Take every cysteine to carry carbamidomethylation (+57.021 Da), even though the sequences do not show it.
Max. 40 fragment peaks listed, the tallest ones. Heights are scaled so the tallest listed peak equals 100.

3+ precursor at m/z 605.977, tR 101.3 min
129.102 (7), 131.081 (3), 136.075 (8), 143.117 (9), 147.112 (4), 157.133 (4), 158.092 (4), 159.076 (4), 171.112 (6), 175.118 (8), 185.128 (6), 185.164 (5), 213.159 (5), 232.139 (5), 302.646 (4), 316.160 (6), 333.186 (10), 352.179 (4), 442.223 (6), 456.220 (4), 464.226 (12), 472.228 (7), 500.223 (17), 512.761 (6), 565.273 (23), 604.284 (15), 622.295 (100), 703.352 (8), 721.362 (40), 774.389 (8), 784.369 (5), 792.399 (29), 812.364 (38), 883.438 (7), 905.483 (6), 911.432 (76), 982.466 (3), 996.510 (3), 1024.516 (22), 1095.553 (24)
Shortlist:
  SAGFHPSGAVLAVGTMTGR [99%]
PTMs: none; Elemental formula: C78H126N24O24S; Calculated monoisotopic mass: 1814.9098 Da; Backbone bonds with an ion: 12 of 18; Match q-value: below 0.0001; Source protein: EMAP like 2 (EML2, A0A671WED7); Neutral mass: 1814.909 Da; Order not shown by the fragments: S1-A2, G3-H5, P6-A9
Identified fragments: 175.118 (y1); 232.139 (y2); 333.186 (y3); 464.226 (y4); 565.273 (y5); 622.295 (y6); 721.362 (y7); 792.399 (y8); 905.483 (y9); 159.076 (b2); 500.223 (b5); 812.364 (b9); 911.432 (b10); 456.220 (b10^2); 1024.516 (b11); 512.761 (b11^2); 1095.553 (b12); 158.092 (y1-NH3); 316.160 (y3-NH3); 604.284 (y6-H2O); 302.646 (y6-H2O^2); 703.352 (y7-H2O); 352.179 (y7-H2O^2); 774.389 (y8-H2O); 131.081 (a2); 472.228 (a5); 784.369 (a9); 883.438 (a10); 143.117 (int. AV-CO); 157.133 (int. LA-CO); 171.112 (int. AV); 185.128 (int. LA); 185.164 (int. VL-CO); 213.159 (int. VL)

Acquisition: This sample is of Sparus aurata origin. Conditions of this sample: material: skin mucus; treatment: hypoxia. The sample was digested using trypsin. Source instrument: Q Exactive.